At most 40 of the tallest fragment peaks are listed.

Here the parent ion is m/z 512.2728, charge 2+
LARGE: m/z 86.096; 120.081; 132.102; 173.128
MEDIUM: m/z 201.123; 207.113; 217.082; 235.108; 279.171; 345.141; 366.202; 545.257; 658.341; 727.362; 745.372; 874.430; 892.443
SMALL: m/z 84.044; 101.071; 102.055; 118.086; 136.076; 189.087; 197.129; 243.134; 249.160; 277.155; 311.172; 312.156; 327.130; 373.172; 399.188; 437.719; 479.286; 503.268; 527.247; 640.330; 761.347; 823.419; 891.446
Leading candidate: SLSEQISFL
Confidence in the match: strong
Other candidates: LSTNEISFL (very weak)
Calculated monoisotopic mass: 1022.5284 Da; Explained intensity: 89%; Bond coverage: 5 of 8; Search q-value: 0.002; Protein's organism: Homo sapiens; Neutral mass: 1022.531 Da; Order taken from the database: S1-L2, S3-Q5
Fragment assignments for the leading candidate:
  86.096 immonium L/I
  120.081 immonium F
  132.102 y1
  173.128 a2
  279.171 y2
  892.443 b8
  201.123 b2
  207.113 int. SF-CO
  658.341 b6
  366.202 y3
  874.430 b8-H2O
  235.108 int. SF
  727.362 b7-H2O
  745.372 b7
  545.257 b5
  345.141 int. SEQ
  217.082 int. SE
  84.044 immonium E-H2O
  102.055 immonium E
  527.247 b5-H2O
  101.071 immonium Q
  640.330 b6-H2O
  479.286 y4
  399.188 b4-H2O
  189.087 int. SE-CO
  327.130 int. SEQ-H2O
  503.268 precursor-H2O++
  823.419 y7

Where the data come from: Species sampled: Homo sapiens. The sample: run type: fraction series; strain: SK-N-MC expressing HLA-A*02:01; material: cells; health: Ewing sarcoma; treatment: interferon gamma; dose: 100 IU/mL; time: 24 h; extract: HLA class I peptides (bb7.2 immunoprecipitation); fraction: 8. A protease was not used on the sample before the peptides were measured. Note that the data were acquired on Orbitrap Fusion with HCD fragmentation.